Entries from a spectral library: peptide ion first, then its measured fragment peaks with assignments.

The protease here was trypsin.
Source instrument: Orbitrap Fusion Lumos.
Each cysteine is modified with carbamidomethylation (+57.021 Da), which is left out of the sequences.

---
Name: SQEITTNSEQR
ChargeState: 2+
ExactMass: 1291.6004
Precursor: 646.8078
data:
- [104.05, 4]
- [105.07, 20]
- [112.09, 2, "immonium R-NH3"]
- [158.09, 7, "y1-NH3+"]
- [175.12, 34, "y1+"]
- [178.19, 2]
- [181.06, 12]
- [188.10, 2, "a2+"]
- [197.13, 2, "internal IT-H2O"]
- [198.09, 3, "b2-H2O+"]
- [199.07, 8, "b2-NH3+"]
- [203.08, 2]
- [215.14, 4, "internal IT"]
- [216.10, 53, "b2+"]
- [229.13, 10]
- [241.08, 3]
- [242.11, 3]
- [246.16, 2]
- [253.08, 2]
- [258.11, 2, "internal QE"]
- [270.11, 17]
- [286.15, 3, "y2-NH3+"]
- [303.18, 9, "y2+"]
- [310.10, 3]
- [316.11, 4]
- [326.17, 2]
- [327.13, 2, "b3-H2O+"]
- [328.11, 13, "b3-NH3+"]
- [345.14, 43, "b3+"]
- [358.11, 6]
- [360.17, 6]
- [373.15, 3]
- [377.20, 74]
- [383.15, 2]
- [384.12, 7]
- [401.15, 17]
- [402.24, 7]
- [430.23, 2, "a4+"]
- [432.22, 3, "y3+"]
- [441.19, 2, "b4-NH3+"]
- [455.16, 2]
- [458.23, 2, "b4+"]
- [472.18, 5]
- [475.20, 3]
- [492.22, 14]
- [519.25, 9, "y4+"]
- [531.29, 8]
- [541.25, 3]
- [586.26, 2]
- [602.32, 5]
- [603.26, 3]
- [604.27, 3]
- [628.30, 8]
- [629.28, 15]
- [633.29, 16, "y5+"]
- [734.34, 30, "y6+"]
- [791.36, 3]
- [799.37, 2]
- [817.37, 3, "y7-H2O+"]
- [818.37, 4]
- [835.39, 100, "y7+"]
- [948.47, 50, "y8+"]
- [1059.51, 9, "y9-H2O+"]
- [1077.51, 68, "y9+"]
Certainty: confident, 99%

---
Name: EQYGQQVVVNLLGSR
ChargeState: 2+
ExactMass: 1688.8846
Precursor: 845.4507
data:
- [101.07, 6, "immonium Q"]
- [102.05, 5, "a1+"]
- [129.07, 17]
- [136.08, 31, "immonium Y"]
- [147.08, 7]
- [175.12, 10, "y1+"]
- [186.09, 6, "internal GQ"]
- [200.14, 3, "internal QV-CO"]
- [212.10, 6]
- [221.09, 5, "internal YG"]
- [223.07, 3]
- [228.13, 5, "internal QV"]
- [234.12, 5]
- [238.12, 9]
- [240.10, 30, "b2-H2O+"]
- [241.08, 6, "b2-NH3+"]
- [258.11, 28, "b2+"]
- [262.12, 4]
- [262.15, 4, "y2+"]
- [297.12, 7]
- [313.19, 3, "internal VVN"]
- [314.15, 6, "internal GQQ"]
- [319.17, 25, "y3+"]
- [327.20, 4, "internal QVV"]
- [339.17, 3]
- [349.15, 25, "internal QYG"]
- [358.14, 4]
- [366.18, 3]
- [375.16, 4]
- [377.15, 5]
- [386.13, 4]
- [403.16, 20, "b3-H2O+"]
- [426.27, 3, "internal QVVV"]
- [432.26, 18, "y4+"]
- [460.18, 19, "b4-H2O+"]
- [473.25, 3]
- [477.20, 15, "internal QYGQ"]
- [545.34, 10, "y5+"]
- [559.26, 3]
- [571.21, 4]
- [588.24, 10, "b5-H2O+"]
- [606.26, 3]
- [659.38, 40, "y6+"]
- [699.28, 3]
- [716.30, 12, "b6-H2O+"]
- [758.45, 63, "y7+"]
- [815.36, 8, "b7-H2O+"]
- [839.50, 3]
- [857.52, 100, "y8+"]
- [956.59, 69, "y9+"]
- [958.54, 7]
- [1067.62, 9, "y10-NH3+"]
- [1069.59, 6]
- [1084.65, 67, "y10+"]
- [1087.57, 5]
- [1194.70, 4, "y11-H2O+"]
- [1195.67, 6, "y11-NH3+"]
- [1212.70, 17, "y11+"]
- [1252.71, 5]
- [1253.68, 4]
- [1269.72, 52, "y12+"]
- [1290.69, 5]
- [1415.76, 3, "y13-NH3+"]
- [1432.79, 34, "y13+"]
Certainty: confident, 99%

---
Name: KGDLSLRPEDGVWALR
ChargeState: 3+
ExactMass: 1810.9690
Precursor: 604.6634
data:
- [110.07, 20]
- [129.10, 14]
- [147.11, 2]
- [158.09, 1, "y1-NH3+"]
- [159.09, 4, "immonium W"]
- [175.12, 14, "y1+"]
- [201.12, 15, "internal LS"]
- [223.15, 2]
- [229.12, 10]
- [251.15, 4]
- [252.11, 3]
- [271.18, 2, "y2-NH3+"]
- [284.12, 2, "b3-NH3+"]
- [286.15, 2]
- [301.15, 2, "b3+"]
- [303.18, 2]
- [341.11, 1]
- [386.23, 2]
- [416.26, 3]
- [425.24, 2]
- [425.73, 3]
- [451.27, 2]
- [479.26, 4]
- [482.27, 1]
- [496.27, 2]
- [529.35, 3]
- [545.32, 3, "y4+"]
- [565.31, 2]
- [566.29, 2]
- [575.33, 3]
- [587.32, 2]
- [593.30, 2]
- [596.83, 2]
- [616.38, 15]
- [642.35, 2]
- [665.36, 2]
- [701.41, 15, "y6+"]
- [713.39, 5]
- [730.42, 47]
- [760.46, 2]
- [811.43, 3]
- [816.44, 2, "y7+"]
- [850.46, 3]
- [867.48, 75]
- [945.53, 2]
- [980.56, 19]
- [983.48, 6]
- [987.58, 2]
- [1042.53, 14, "y9+"]
- [1093.65, 4]
- [1103.62, 3]
- [1111.57, 1, "b10+"]
- [1181.60, 3, "y10-NH3+"]
- [1190.66, 5]
- [1198.64, 2, "y10+"]
- [1311.71, 4, "y11+"]
- [1398.75, 20, "y12+"]
- [1493.82, 2, "y13-H2O+"]
- [1511.83, 39, "y13+"]
- [1626.85, 17, "y14+"]
- [1665.87, 5, "y15-H2O+"]
- [1683.88, 100, "y15+"]
- [1685.25, 2]
- [1693.86, 7]
Certainty: confident, 99%

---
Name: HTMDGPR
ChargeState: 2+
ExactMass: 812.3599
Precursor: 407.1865
data:
- [110.07, 100, "immonium H"]
- [112.09, 2, "immonium R-NH3"]
- [115.09, 2]
- [127.09, 2, "internal GP-CO"]
- [129.10, 3]
- [138.07, 2]
- [155.08, 2, "internal GP"]
- [156.08, 2]
- [158.09, 2, "y1-NH3+"]
- [166.10, 8]
- [167.09, 1]
- [174.09, 2]
- [175.12, 10, "y1+"]
- [193.11, 2]
- [194.09, 2]
- [195.09, 6]
- [202.08, 2]
- [211.12, 5, "a2+"]
- [212.14, 2]
- [215.08, 1]
- [215.11, 2]
- [221.10, 1, "b2-H2O+"]
- [226.12, 2]
- [239.11, 13, "b2+"]
- [244.16, 1]
- [255.14, 8, "y2-NH3+"]
- [272.17, 3, "y2+"]
- [308.12, 2]
- [312.17, 9, "y3-NH3+"]
- [329.19, 75, "y3+"]
- [375.19, 2]
- [389.67, 3]
- [427.19, 4, "y4-NH3+"]
- [440.23, 1]
- [444.22, 4, "y4+"]
- [457.25, 2]
- [467.17, 4, "b4-H2O+"]
- [485.18, 4, "b4+"]
- [524.19, 2, "b5-H2O+"]
- [542.20, 1, "b5+"]
- [554.30, 10]
- [558.23, 1, "y5-NH3+"]
- [575.26, 20, "y5+"]
- [611.32, 8]
- [632.28, 3]
- [642.27, 3]
- [658.29, 3, "y6-H2O+"]
- [676.31, 41, "y6+"]
- [686.29, 19]
- [698.35, 3]
- [708.33, 5]
- [795.35, 20]
Certainty: confident, 99%

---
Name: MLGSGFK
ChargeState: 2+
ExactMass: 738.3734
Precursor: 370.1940
data:
- [103.37, 2]
- [104.05, 3]
- [104.05, 50, "immonium M"]
- [104.06, 4]
- [110.07, 4]
- [120.08, 29, "immonium F"]
- [129.09, 3]
- [129.10, 25, "y1-H2O+"]
- [130.09, 13, "y1-NH3+"]
- [133.95, 3]
- [136.02, 2]
- [143.12, 2, "internal LG-CO"]
- [145.06, 3, "internal GS"]
- [147.11, 29, "y1+"]
- [151.96, 4]
- [169.13, 2]
- [169.95, 21]
- [171.11, 2, "internal LG"]
- [172.12, 52]
- [175.12, 5]
- [175.51, 2]
- [177.10, 8]
- [184.07, 14]
- [187.96, 21]
- [189.96, 19]
- [195.95, 9]
- [197.94, 100]
- [204.01, 3]
- [212.93, 30]
- [212.95, 4]
- [215.95, 21]
- [217.14, 83, "a2+"]
- [230.97, 5]
- [245.13, 3, "b2+"]
- [273.16, 3]
- [276.17, 3, "y2-H2O+"]
- [291.93, 11]
- [294.18, 20, "y2+"]
- [303.14, 6]
- [321.15, 21]
- [349.15, 6, "internal GSGF"]
- [351.20, 17, "y3+"]
- [420.22, 3]
- [431.23, 4]
- [434.24, 9]
- [438.23, 14, "y4+"]
- [442.01, 3]
- [442.21, 3]
- [477.24, 4, "y5-H2O+"]
- [495.26, 59, "y5+"]
- [546.27, 3]
- [608.34, 40, "y6+"]
- [643.32, 9]
Certainty: confident, 99%